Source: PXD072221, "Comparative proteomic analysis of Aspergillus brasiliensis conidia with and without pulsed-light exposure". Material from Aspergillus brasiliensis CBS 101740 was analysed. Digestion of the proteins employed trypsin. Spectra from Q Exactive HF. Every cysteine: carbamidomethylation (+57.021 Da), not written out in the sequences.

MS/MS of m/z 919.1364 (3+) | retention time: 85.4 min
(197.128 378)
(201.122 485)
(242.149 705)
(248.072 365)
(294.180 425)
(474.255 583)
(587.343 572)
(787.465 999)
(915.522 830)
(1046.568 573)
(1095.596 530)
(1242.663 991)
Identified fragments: 587.343 = y5, 294.180 = y5 2+, 787.465 = y7, 915.522 = y8, 1046.568 = y9, 1242.663 = y11, 242.149 = b2, 201.122 = y2-NH3, 197.128 = internal PV
Likeliest peptide: IQNDPEIM[Oxidation]SILQDPVMQSILQQAK (90%)
Cleavages seen: 6 of 23; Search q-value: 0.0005; From protein: STI1 domain-containing protein (ASPBRDRAFT_420389, A0A1L9U4F9); Residues: 391-414; Organism: Aspergillus brasiliensis; Measured neutral mass: 2754.387 Da; Order taken from the database: I1-Q2, N3-D13, P14-V15, S18-I19, L20-K24